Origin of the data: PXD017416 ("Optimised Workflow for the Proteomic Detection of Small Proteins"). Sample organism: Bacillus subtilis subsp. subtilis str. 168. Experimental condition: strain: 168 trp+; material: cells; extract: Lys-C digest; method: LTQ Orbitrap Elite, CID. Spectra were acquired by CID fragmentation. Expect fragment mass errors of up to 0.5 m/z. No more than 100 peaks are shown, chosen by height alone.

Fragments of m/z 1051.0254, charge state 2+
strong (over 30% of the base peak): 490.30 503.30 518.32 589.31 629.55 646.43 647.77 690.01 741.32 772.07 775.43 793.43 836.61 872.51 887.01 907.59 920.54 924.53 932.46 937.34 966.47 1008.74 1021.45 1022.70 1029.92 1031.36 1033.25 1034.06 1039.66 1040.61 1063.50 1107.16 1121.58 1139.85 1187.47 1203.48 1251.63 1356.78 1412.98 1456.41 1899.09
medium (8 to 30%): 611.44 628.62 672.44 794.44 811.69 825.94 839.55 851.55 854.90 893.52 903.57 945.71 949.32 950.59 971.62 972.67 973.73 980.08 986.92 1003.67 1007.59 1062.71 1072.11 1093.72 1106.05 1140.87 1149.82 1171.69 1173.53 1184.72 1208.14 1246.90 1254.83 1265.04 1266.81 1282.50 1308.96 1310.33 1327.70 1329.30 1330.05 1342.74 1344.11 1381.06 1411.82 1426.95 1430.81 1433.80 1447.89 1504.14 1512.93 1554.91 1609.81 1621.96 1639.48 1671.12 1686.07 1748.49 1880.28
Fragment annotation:
m/z 518.32: y5+
m/z 646.43: y6+ +Q
m/z 793.43: y7+ +F
m/z 924.53: y8+ +M
m/z 1039.66: y9+ +D
m/z 1251.63: y11+ +LV
m/z 1411.82: y12+ +C[Carbamidomethyl]
m/z 980.08: y17++
m/z 490.30: b4+
m/z 589.31: b5+ +V
m/z 1062.71: b9+
m/z 672.44: b6-H2O+
m/z 794.44: y7+ isotope
Leading candidate: [Carbamyl]-VSLFVTC[Carbamidomethyl]LVDMFQTNVGK
Assignment confidence: 90%
Not ruled out: none
Mods: carbamylation on the N-terminus and carbamidomethylation on C7 | Molecular formula: C93H149N23O28S2 | Theoretical neutral mass: 2100.0384 Da | Share of listed intensity explained: 17% | Cleavages seen: 10 of 17 | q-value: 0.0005 | Source protein: Lactate utilization protein A (lutA, O07020) | Measured neutral mass: 2100.036 Da